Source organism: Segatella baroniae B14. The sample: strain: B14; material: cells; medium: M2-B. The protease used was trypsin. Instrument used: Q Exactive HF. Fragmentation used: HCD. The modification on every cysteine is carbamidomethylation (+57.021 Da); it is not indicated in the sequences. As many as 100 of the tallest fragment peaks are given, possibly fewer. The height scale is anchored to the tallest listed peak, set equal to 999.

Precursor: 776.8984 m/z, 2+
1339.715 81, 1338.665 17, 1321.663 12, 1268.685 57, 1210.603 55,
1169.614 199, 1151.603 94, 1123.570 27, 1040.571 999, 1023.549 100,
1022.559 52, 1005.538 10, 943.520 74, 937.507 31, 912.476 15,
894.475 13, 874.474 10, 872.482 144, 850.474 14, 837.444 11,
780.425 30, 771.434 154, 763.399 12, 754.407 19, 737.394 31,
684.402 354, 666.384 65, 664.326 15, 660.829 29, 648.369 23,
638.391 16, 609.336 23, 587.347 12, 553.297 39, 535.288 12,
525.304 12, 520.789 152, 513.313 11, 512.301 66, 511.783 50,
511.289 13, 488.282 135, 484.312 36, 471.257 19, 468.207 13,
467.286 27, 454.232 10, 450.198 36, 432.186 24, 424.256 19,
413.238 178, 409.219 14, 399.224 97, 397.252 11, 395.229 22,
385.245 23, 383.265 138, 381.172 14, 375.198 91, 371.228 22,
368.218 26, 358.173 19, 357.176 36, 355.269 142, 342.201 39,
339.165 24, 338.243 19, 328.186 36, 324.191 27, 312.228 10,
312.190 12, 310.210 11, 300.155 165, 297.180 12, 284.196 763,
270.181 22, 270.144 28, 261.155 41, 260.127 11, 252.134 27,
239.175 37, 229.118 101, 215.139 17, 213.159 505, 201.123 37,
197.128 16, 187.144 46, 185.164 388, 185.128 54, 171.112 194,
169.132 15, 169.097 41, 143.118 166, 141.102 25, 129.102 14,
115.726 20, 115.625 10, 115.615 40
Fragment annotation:
409.219  y3 +YAR
609.336  y5 +SL
737.394  y6 +Q
850.474  y7 +I
937.507  y8 +S
1123.570  y10 +GE
1210.603  y11 +S
1338.665  y12 +Q
215.139  b2 +TL
660.829  y12-18^2
197.128  b2-18
187.144  a2
Rank 1: TLQSGESIQSLYAR
Confidence in the match: 0.90
Alternative assignments: none found
PTMs: none | Theoretical neutral mass: 1551.7893 Da | Bonds covered: 8 of 13 | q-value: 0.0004 | Precursor neutral mass: 1551.782 Da | Stretches of unproven order: T1-L2, G5-E6, S10-L11, Y12-R14
Another precursor seems to contribute: VIAVEPATSPVLNGGK (2+), giving b2 213.159, y3 261.155, b3 284.196, y4 375.198, b4 383.265, y5 488.282, y6 587.347, y7 684.402, y8 771.434, y9 872.482, y10 943.520, y11 1040.571, y12 1169.614, y13 1268.685, y14 1339.715